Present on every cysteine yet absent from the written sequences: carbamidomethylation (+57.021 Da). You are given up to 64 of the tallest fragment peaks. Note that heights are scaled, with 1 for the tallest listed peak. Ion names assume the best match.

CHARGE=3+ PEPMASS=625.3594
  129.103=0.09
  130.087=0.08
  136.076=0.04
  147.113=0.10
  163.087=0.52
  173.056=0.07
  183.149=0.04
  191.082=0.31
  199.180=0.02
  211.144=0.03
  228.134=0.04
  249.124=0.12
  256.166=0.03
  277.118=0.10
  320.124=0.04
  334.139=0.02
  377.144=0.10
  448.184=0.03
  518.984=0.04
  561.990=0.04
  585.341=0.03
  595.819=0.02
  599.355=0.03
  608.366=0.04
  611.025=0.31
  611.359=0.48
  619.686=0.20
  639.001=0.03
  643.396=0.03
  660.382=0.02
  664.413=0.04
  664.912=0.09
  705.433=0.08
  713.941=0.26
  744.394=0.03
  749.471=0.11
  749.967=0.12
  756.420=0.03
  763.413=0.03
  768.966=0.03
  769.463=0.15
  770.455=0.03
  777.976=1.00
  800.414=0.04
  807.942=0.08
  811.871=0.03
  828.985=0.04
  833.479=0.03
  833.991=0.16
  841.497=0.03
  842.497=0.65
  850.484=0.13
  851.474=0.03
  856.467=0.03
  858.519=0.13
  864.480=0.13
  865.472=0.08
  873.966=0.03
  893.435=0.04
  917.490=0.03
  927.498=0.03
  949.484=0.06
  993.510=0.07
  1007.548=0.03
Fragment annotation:
y15(2+): 777.976
y16(2+): 842.497
a1: 163.087
b1: 191.082
y13(2+): 713.941
precursor-17(3+): 619.686
y16-17(2+): 833.991
y15-17(2+): 769.463
y8: 858.519
b16(2+): 864.480
y14(2+) 13C: 749.967
y14(2+): 749.471
b3: 377.144
y1: 147.113
y1-18: 129.103
y1-17: 130.087
b15(2+): 807.942
y13-17(2+): 705.433
y12(2+): 664.413
b2: 320.124
y15(3+): 518.984
GAV internal: 228.134
y15-18(2+): 768.966
b4: 448.184
y8-17: 841.497
y11-17(2+): 599.355
b8: 917.490
Hits:
#1 [+43.0058]-FEGAVIRTVSGIRGQIK, 0.99
Modified residues: carbamylation on the N-terminus
Intensity explained: 66%

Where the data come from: The material is from Homo sapiens. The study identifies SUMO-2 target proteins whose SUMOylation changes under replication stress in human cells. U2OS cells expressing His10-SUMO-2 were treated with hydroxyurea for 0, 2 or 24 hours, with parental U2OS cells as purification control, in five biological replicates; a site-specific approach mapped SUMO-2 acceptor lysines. Conditions of this sample: strain: U2OS; treatment: hydroxyurea; time: 24 h; extract: His10-SUMO-2 conjugate purification (denaturing). Digestion enzyme: trypsin. The peptide ions were fragmented by HCD.